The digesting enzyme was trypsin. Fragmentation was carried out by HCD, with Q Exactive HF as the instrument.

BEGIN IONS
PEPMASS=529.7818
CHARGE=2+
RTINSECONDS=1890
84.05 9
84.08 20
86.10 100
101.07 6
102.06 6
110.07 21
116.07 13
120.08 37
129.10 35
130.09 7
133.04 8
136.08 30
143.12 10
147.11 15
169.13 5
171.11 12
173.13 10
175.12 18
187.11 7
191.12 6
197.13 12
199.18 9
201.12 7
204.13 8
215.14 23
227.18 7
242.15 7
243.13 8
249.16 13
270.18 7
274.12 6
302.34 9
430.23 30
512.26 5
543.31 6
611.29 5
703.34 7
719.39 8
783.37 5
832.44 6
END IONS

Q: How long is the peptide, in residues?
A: The peptide is 9 residues long.

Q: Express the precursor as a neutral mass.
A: The calculation (m/z − 1.00728) × 2 returns 1057.549 Da.

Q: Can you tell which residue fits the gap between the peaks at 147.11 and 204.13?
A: Peak-to-peak difference 57.02; matches glycine (G), residue mass 57.02.

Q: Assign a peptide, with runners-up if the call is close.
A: EIIC[Carbamidomethyl]IPEGK, probability 0.99

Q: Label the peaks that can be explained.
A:
immonium E-H2O	84.05
immonium K-NH3	84.08
immonium L/I	86.10
a1	102.06
y1-H2O	129.10
y1-NH3	130.09
immonium C(cam)	133.04
y1	147.11
y2-NH3	187.11
y2	204.13
a2	215.14
b2	243.13
y4	430.23
y5	543.31
y6	703.34

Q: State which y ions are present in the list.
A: y1, y2, y4, y5 and y6.